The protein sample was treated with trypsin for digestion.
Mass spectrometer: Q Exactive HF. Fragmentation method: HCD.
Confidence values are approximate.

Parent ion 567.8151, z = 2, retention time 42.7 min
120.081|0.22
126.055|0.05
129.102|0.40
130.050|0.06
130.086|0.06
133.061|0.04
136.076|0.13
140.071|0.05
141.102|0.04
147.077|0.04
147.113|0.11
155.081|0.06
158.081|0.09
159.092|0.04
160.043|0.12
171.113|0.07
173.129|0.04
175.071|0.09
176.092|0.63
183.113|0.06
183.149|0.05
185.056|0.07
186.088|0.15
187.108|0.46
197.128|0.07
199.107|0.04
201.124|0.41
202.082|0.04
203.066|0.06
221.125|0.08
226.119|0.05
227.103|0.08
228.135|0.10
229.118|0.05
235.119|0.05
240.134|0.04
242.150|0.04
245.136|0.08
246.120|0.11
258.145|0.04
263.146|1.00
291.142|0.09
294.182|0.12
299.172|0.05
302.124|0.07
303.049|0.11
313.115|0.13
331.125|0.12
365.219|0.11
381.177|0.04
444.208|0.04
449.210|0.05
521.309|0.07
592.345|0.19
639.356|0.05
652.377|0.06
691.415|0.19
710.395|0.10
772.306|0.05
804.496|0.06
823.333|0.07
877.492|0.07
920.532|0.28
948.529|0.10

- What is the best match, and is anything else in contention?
  DSQLVAGVAFK
Estimated probability: 99%

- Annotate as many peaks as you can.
  y(1) = 147.11; y(2) = 294.18; y(3) = 365.22; y(5) = 521.31; y(6) = 592.35; y(7) = 691.42; y(8) = 804.50; b(2) = 203.07; b(3) = 331.13; b(4) = 444.21; y(1)-H2O = 129.10; y(1)-NH3 = 130.09; b(2)-H2O = 185.06; b(3)-H2O = 313.12; a(2) = 175.07; internal-VAG = 228.14; internal-AGVA = 299.17; imm. F = 120.08

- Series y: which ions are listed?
  y1, y2, y3, y5, y6, y7 and y8.